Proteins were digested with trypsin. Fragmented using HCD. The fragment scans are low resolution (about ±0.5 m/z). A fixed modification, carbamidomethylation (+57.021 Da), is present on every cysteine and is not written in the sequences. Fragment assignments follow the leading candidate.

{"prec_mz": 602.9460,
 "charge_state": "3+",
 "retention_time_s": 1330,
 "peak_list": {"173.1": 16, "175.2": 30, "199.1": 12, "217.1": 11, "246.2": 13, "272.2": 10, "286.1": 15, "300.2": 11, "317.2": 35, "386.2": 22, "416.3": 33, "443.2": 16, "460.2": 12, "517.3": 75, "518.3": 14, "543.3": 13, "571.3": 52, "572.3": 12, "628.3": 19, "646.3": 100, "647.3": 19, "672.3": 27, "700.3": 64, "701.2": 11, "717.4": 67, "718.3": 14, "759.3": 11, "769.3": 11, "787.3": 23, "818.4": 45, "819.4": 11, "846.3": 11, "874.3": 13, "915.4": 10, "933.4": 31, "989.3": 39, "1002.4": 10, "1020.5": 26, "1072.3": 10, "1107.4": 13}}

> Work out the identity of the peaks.
y1 +R = 175.2 | y2 +A = 246.2 | y3 +A = 317.2 | y4 +V = 416.3 | y5 +T = 517.3 | y6 +E = 646.3 | y7 +A = 717.4 | y8 +T = 818.4 | y9 +D = 933.4 | y10 +S = 1020.5 | y11 +S = 1107.4 | b4 = 386.2 | b5 +G = 443.2 | b6 +Q = 571.3 | b6++ = 286.1 | b7 +E = 700.3 | b8 +S = 787.3 | b9 +S = 874.3 | b10 +D = 989.3 | y3-NH3 = 300.2 | y6-H2O = 628.3 | y10-H2O = 1002.4 | a6 = 543.3 | a7 = 672.3 | a8 = 759.3 | b8-H2O or y15++ = 769.3 | y5 isotope = 518.3 | b6 isotope = 572.3 | y6 isotope = 647.3 | b7 isotope = 701.2 | y7 isotope = 718.3 | y8 isotope = 819.4

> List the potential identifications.
GRGDGQESSDTAETVAAR, very high, 98%

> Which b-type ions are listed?
b4, b5, b6, b7, b8, b9 and b10.

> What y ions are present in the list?
y1, y2, y3, y4, y5, y6, y7, y8, y9, y10 and y11.